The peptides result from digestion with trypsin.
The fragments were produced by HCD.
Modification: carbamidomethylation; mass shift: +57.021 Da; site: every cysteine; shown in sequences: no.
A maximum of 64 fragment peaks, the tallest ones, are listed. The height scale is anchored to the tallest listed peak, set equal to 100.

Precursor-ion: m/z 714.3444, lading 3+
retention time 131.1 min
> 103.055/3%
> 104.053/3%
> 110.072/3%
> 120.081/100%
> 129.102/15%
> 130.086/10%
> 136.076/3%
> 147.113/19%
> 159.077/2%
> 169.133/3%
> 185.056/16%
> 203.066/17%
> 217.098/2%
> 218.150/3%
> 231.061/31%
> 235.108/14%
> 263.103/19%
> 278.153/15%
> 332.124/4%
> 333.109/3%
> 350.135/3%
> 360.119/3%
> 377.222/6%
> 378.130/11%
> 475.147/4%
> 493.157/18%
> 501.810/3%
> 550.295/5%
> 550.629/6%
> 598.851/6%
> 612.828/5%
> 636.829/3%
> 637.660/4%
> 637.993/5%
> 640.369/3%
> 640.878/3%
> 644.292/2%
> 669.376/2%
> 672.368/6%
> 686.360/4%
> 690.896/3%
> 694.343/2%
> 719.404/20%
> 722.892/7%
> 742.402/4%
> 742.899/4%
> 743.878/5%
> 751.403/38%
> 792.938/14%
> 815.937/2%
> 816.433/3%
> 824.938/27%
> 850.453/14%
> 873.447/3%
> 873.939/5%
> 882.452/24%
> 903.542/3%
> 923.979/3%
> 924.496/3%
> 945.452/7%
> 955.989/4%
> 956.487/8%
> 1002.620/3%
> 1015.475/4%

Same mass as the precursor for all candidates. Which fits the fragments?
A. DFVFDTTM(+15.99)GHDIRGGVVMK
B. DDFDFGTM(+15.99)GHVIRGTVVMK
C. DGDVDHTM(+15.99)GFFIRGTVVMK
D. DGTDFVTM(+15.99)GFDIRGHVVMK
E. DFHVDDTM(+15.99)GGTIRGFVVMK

Answer: B

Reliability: high
Ion assignments:
ion	m/z
y1	147.113
y2	278.153
y3	377.222
y8	903.542
y9	1002.620
y9++	501.810
y11++	598.851
y12++	672.368
y13++	722.892
y14++	751.403
y15++	824.938
y16++	882.452
y17++	955.989
y17+++	637.660
b2	231.061
b3	378.130
b4	493.157
y1-H2O	129.102
y1-NH3	130.086
y12-CH4SO++	640.369
y13-CH4SO++	690.896
y14-CH4SO++	719.404
y14-H2O++	742.402
y15-CH4SO++	792.938
y15-H2O++	815.937
y16-CH4SO++	850.453
y16-H2O++	873.447
y16-NH3++	873.939
y17-CH4SO++	923.979
b3-H2O	360.119
b4-H2O	475.147
a2	203.066
a3	350.135
int. GT	159.077
int. DF-CO	235.108
int. DF	263.103
imm. M	104.053
imm. H	110.072
imm. F	120.081
y17+++ isotope	637.993
y14-H2O++ isotope	742.899
y15-H2O++ isotope	816.433
y17++ isotope	956.487